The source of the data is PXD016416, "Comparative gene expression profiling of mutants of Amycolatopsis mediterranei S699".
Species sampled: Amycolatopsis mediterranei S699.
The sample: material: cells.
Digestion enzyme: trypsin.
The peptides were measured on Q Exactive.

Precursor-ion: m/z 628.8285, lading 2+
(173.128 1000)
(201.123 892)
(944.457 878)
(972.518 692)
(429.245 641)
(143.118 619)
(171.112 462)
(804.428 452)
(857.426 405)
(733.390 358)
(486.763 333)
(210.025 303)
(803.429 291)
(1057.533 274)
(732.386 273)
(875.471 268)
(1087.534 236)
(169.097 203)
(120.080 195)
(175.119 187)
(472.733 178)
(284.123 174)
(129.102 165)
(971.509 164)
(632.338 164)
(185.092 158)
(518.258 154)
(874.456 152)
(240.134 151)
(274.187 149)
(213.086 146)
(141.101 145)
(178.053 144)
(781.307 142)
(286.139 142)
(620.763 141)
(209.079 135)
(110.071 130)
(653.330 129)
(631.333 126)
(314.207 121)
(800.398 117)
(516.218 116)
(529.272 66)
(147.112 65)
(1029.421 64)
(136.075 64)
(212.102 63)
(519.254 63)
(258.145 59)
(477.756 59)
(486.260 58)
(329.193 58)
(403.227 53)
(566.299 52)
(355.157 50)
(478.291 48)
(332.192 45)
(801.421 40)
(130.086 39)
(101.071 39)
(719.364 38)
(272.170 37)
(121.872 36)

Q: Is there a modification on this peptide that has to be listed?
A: No, none to report.

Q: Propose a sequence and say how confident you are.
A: AVDPAATLDEVR
Probability correct: 0.99

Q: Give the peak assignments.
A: a2 at 143.118 | b2 at 171.112 | y8-NH3 at 857.426 | y7 at 803.429 | y6 at 732.386 | y1 at 175.119 | internal-DPA at 284.123 | y9 at 971.509 | y4 at 518.258 | y8 at 874.456 | internal-PAA at 240.134 | y2 at 274.187 | b3 at 286.139 | y5 at 631.333 | a3 at 258.145 | y9²⁺ at 486.260 | y3 at 403.227 | internal-DPAA at 355.157